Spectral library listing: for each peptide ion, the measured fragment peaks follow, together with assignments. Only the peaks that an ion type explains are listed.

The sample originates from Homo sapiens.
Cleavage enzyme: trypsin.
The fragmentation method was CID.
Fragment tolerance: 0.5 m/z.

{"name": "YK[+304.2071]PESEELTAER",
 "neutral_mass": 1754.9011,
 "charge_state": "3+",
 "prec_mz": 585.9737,
 "mz_array": [175.1,304.1,375.2,376.2,411.8,476.3,477.2,571.4,571.8,579.4,580.7,589.4,590.4,596.4,597.4,640.8,691.4,718.4,719.4,847.4,848.4,934.5,935.4,1063.5,1064.5,1160.6],
 "intensity_array": [2.3,4.9,11.8,2.2,6.9,18.0,3.3,2.9,39.7,11.8,16.7,6.8,2.1,100.0,20.9,11.8,4.5,13.3,5.9,9.3,3.4,50.6,17.5,5.1,3.7,5.6],
 "assignment": ["y1","y2","y3","y3 isotope","b4^2","y4","y4 isotope","y5-H2O","y10-H2O^2","b2-NH3","y10^2","y5","y5 isotope","b2","b2 isotope","b8^2","b9^2","y6","y6 isotope","y7","y7 isotope","y8","y8 isotope","y9","y9 isotope","y10"]}
Conf.: 0.99